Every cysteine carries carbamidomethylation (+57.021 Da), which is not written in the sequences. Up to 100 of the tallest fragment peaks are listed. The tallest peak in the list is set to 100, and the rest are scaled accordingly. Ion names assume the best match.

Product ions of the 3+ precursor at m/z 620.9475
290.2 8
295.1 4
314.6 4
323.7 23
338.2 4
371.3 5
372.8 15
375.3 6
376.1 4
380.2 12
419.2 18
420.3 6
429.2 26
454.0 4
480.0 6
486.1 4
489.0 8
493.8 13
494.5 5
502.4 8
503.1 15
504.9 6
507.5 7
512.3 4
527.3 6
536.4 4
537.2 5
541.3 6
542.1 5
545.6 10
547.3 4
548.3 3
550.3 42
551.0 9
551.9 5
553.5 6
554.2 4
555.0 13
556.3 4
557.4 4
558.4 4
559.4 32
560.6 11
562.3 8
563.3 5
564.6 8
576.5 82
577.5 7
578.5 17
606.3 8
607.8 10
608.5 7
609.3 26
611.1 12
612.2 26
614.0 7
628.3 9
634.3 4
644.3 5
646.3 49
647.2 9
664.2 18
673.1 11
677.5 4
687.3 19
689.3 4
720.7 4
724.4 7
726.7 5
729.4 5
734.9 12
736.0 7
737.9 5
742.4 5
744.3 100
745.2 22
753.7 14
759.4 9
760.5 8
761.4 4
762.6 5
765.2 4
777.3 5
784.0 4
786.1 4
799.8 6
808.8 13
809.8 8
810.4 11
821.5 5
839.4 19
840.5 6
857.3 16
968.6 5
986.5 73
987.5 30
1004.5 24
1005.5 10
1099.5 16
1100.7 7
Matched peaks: 290.2: y2, 419.2: y3, 687.3: y5, 744.3: y6, 372.8: y6++, 857.3: y7, 689.3: y11++, 753.7: y12++, 742.4: b6, 559.4: b9++, 295.1: y5-H3PO4++, 646.3: y6-H3PO4, 323.7: y6-H3PO4++, 759.4: y7-H3PO4, 380.2: y7-H3PO4++, 338.2: b3-H2O, 724.4: b6-H2O, 986.5: b8-H2O, 550.3: b9-H2O++, 673.1: b12-H3PO4++, 429.2: y7++ or b7++, 493.8: b8-H2O++ or y8-H2O++, 1004.5: b8 or y8, 420.3: y3 isotope, 647.2: y6-H3PO4 isotope, 745.2: y6 isotope, 987.5: b8-H2O isotope
Proposed sequence: ELLKEEDFLGS[+79.9663]TEDR (fair) or ELLKEEDFLGST[+79.9663]EDR (speculative)
The doubt is over which residue is modified.
Protein's organism: Mus musculus

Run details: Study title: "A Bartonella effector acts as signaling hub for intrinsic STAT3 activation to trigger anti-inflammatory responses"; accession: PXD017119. The sample originates from Mus musculus. MS/MS acquired on LTQ Orbitrap Elite. Fragment masses are of low resolution, good to about 0.5 m/z.